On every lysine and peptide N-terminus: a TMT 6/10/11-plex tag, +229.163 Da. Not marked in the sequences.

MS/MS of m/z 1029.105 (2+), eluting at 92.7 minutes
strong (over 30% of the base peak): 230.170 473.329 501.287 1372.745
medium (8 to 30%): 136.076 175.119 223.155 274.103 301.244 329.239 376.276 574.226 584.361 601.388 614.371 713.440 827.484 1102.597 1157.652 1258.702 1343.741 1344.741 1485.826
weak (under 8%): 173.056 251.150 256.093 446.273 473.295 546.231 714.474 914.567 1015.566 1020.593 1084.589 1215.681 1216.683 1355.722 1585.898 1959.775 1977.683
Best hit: VGDLVNSTSLQLQPK - confident
PTMs: only the fixed ones
Theoretical neutral mass: 2056.1934 Da
Intensity explained: 70%
Cleavages seen: 12 of 14
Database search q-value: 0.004
Source protein: alpha-glucosidase (Mal-A5, Q5U124)
Precursor neutral mass: 2056.195 Da
Peak assignments: 473.329 = y2, 230.170 = whole tag, 501.287 = b3, 376.276 = y1, 713.440 = b5, 614.371 = b4, 827.484 = b6, 329.239 = b1, 1344.741 = b11 M+1, 1102.597 = b9, 584.361 = y3-17, 1343.741 = b11, 601.388 = y3, 301.244 = a1, 1216.683 = b10 M+1, 1084.589 = b9-18, 1015.566 = b8, 473.295 = a3, 1020.593 = parent-17^2+, 173.056 = int GD, 714.474 = y4, 1215.681 = b10

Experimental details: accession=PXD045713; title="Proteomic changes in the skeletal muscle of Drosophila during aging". The sample analysed here came from Drosophila melanogaster. Recorded for this sample: run type: fraction series; strain: w1118; material: thorax (skeletal muscle), male; mixed conditions: age 1 week and 8 weeks; fraction: 3. The digesting enzyme was trypsin. Which instrument and fragmentation? Orbitrap Fusion and HCD.